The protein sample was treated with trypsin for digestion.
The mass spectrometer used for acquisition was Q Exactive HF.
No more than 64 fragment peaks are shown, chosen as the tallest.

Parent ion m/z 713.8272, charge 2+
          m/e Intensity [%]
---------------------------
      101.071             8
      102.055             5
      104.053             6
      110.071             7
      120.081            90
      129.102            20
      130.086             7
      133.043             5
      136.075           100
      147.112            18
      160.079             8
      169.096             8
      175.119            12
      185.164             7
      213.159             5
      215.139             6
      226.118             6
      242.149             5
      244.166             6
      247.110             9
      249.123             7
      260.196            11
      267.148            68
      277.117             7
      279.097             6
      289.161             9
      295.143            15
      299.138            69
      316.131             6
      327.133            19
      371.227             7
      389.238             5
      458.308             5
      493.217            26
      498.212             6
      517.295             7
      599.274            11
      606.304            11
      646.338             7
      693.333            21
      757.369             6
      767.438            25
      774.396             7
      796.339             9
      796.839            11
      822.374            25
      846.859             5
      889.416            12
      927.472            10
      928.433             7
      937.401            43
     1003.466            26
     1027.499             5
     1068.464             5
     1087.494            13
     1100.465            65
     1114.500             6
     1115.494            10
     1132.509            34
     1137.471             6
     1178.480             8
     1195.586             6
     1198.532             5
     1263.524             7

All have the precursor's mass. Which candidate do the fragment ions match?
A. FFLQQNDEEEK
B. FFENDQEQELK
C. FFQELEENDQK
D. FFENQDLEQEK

Answer B: FFENDQEQELK.

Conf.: confident, 99%
Explained peaks:
120.081: immonium F
267.148: a2
1132.509: y9
1003.466: y8
129.102: y1-H2O
147.112: y1
295.143: b2
889.416: y7
260.196: y2
101.071: immonium Q
130.086: y1-NH3
517.295: y4
774.396: y6
646.338: y5
371.227: y3-H2O
1114.500: y9-H2O
757.369: y6-NH3
102.055: immonium E
389.238: y3
Another precursor seems to contribute: YYYDESIGTC(cam)R, 2+, precursor 713.80. Ions: y1 175.119, b2 327.133, y4 493.217, y5 606.304, y6 693.333, y7 822.374, y8 937.401, y9 1100.465, y10 1263.524